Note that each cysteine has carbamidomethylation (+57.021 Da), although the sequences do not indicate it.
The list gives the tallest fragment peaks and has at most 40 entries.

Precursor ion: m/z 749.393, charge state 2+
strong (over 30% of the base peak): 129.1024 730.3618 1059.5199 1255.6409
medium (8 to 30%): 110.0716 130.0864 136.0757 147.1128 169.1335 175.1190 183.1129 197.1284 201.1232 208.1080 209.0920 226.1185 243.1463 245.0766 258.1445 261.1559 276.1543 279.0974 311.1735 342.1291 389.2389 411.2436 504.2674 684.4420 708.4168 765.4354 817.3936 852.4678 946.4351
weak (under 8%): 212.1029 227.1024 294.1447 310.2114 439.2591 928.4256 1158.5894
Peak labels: y1-H2O = 129.1024, y11 = 1255.6409, y9 = 1059.5199, y6 = 730.3618, b2-NH3 = 226.1185, y7 = 817.3936, int PV = 197.1284, y1 = 147.1128, y8 = 946.4351, int NPV = 311.1735, int PV-CO = 169.1335, b2 = 243.1463, int PE-H2O = 209.0920, y1-NH3 = 130.0864, int ED = 245.0766, int PED = 342.1291, y2-H2O = 258.1445, y4 = 504.2674, y3 = 389.2389, y2 = 276.1543, int PVI = 310.2114, int NP = 212.1029, y10 = 1158.5894, y8-H2O = 928.4256, int PE = 227.1024
Ranked matches:
* KNPVIESPEDLEK [99%]
Mods: none
Matched intensity: 71%

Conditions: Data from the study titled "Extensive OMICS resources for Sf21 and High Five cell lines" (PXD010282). Species listed for the study: Spodoptera frugiperda and Trichoplusia ni. Sample details: strain: Sf21; material: cells; extract: tryptic peptides, high pH reversed-phase prefractionated; method: MaxQuant Andromeda peak list, HCD FTMS. Enzyme: trypsin. The software merged each recognised isotope cluster into one peak at charge 1.